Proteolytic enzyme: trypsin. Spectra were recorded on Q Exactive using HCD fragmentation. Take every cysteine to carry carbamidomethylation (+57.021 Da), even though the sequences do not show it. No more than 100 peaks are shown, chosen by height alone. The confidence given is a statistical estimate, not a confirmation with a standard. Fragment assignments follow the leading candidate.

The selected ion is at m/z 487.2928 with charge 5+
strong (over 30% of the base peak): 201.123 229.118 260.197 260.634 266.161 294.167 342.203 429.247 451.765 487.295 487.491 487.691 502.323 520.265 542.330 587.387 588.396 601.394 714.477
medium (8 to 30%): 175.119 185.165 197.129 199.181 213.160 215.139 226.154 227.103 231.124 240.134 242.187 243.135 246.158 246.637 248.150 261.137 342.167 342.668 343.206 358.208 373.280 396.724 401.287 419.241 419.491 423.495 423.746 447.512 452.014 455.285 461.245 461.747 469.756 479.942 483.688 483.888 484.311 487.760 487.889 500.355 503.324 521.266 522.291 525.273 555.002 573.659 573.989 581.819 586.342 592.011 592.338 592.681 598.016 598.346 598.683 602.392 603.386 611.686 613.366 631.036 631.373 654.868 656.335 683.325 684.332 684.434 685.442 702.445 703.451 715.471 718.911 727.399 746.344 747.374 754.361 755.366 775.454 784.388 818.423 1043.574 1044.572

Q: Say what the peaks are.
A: y2 +LK = 260.20 | y7 = 818.42 | y9 +PK = 1043.57 | y9^2 = 522.29 | y10^2 +K = 586.34 | y11^2 +H = 654.87 | y12^2 +K = 718.91 | y13^2 +L = 775.45 | y14^3 +L = 555.00 | y15^3 +E = 598.02 | y16^3 +V = 631.04 | b3 +KQT = 358.21 | b4 +A = 429.25 | b5 +L = 542.33 | y2-H2O = 242.19 | b2-NH3 = 240.13 | precursor-H2O^5 = 483.69 | precursor-NH3^5 = 483.89 | int. LVE = 342.20 | int. LVEL = 455.29 | int. ELLK = 484.31 | int. LVE 13C = 343.21 | y15^3 13C = 598.35 | y15^3 13C2 = 598.68 | y16^3 13C = 631.37 | y9 13C = 1044.57

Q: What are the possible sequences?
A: KQTALVELLKHKPKATEEQLK (prob. 0.99)

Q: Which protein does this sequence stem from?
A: Albumin (ALB, P02769), residues 548 to 568.

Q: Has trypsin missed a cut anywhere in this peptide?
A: Cleavage was missed after K1, K10 and K14, for a total of 3.

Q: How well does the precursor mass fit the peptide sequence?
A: The expected m/z is 487.2905, making the error +4.7 ppm.

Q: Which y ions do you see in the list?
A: y2, y7, y9, y10, y11, y12, y13, y14, y15 and y16.